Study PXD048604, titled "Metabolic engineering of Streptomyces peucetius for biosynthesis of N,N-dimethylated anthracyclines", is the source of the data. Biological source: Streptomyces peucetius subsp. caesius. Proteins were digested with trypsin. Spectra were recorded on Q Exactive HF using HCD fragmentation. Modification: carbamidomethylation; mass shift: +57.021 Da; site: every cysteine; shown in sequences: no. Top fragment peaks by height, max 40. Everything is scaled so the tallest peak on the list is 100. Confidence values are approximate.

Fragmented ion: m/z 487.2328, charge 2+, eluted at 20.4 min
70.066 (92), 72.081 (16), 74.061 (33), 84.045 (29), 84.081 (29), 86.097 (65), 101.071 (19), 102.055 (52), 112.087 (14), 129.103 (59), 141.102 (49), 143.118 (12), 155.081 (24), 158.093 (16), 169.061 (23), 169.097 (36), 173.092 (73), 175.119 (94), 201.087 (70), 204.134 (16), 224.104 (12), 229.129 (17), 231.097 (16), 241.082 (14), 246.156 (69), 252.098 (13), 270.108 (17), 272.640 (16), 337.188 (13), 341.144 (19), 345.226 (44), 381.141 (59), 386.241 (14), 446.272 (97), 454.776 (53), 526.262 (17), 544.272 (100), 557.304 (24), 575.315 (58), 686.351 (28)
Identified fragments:
175.119 → y1 +R
246.156 → y2 +A
345.226 → y3 +V
446.272 → y4 +T
575.315 → y5 +E
169.061 → b2 +[-17.0265]-QG
270.108 → b3 +T
158.093 → y1-NH3
229.129 → y2-NH3
557.304 → y5-H2O
686.351 → y6-H2O
252.098 → b3-H2O
381.141 → b4-H2O
84.045 → a1
72.081 → Imm-V
74.061 → Imm-T
101.071 → Imm-Q
102.055 → Imm-E
112.087 → Imm-R-NH3
Rank 1: [-17.0265]-QGTEETVAR
Reliability: firm
Modifications: cyclisation to pyroglutamate on the N-terminus
Elemental formula: C39H64N12O17
Theoretical neutral mass: 972.4512 Da
Share of listed intensity explained: 48%
Organism: Streptomyces peucetius
Residues the ladder does not order: Q1-G2